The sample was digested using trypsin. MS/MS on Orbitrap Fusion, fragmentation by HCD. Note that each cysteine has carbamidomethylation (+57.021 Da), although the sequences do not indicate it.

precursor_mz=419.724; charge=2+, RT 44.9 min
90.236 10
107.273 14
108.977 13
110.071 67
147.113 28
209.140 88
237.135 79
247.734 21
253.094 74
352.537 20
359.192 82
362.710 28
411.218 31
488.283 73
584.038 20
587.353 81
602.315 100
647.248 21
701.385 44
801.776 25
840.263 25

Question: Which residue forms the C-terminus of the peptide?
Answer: Lysine, i.e. K.

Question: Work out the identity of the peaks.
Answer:
mz,ion
110.071,H immonium
147.113,y1
209.140,a2
237.135,b2
359.192,y3
602.315,y6
701.385,y7

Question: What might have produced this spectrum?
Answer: HVAATPDK
Reliability: 98%
Competing matches: nothing close